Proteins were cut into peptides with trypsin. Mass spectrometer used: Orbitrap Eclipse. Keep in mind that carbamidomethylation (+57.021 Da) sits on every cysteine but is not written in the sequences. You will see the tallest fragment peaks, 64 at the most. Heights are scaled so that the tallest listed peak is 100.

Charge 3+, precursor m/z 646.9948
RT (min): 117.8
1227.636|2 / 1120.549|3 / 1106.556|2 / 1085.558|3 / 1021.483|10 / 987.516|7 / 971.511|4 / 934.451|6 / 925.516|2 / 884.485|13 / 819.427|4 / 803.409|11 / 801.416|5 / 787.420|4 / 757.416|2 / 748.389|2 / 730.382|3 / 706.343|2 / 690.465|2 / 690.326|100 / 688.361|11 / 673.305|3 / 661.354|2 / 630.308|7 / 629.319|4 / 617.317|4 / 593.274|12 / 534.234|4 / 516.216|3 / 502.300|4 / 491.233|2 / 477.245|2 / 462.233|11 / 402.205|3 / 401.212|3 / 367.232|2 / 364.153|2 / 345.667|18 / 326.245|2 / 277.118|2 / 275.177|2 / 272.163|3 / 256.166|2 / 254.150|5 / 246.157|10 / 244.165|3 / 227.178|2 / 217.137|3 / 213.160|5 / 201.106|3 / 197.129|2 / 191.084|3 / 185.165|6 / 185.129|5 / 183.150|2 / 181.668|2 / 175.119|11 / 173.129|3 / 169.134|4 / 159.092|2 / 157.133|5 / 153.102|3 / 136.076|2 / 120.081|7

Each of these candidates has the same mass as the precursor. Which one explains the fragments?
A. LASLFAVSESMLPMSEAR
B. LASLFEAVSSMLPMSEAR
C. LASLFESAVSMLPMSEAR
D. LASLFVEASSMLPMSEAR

Candidate C, LASLFESAVSMLPMSEAR.

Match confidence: 0.99
What each peak is:
y6: 690.33
y6²⁺: 345.67
y5: 593.27
y4: 462.23
y1: 175.12
y7: 803.41
y9: 1021.48
y2: 246.16
imm. F: 120.08
b10-H2O: 987.52
y8: 934.45
b2: 185.13
b8-H2O: 801.42
b3-H2O: 254.15
a2: 157.13
b8: 819.43
a3: 244.17
b7-H2O: 730.38
y6-NH3: 673.31
y7²⁺: 402.21
b3: 272.16
y10: 1120.55
internal PMSEA: 516.22
b4-H2O: 367.23
internal FE: 277.12
internal FES: 364.15
b7: 748.39
b6: 661.35
Likely co-fragmented peptide: VLLMAALAANSPVADVIDR/3 at m/z 647.03, with b2 213.16, b3 326.25, y4 502.30, y6 688.36, y8 884.49, y10 1085.56, y12 1227.64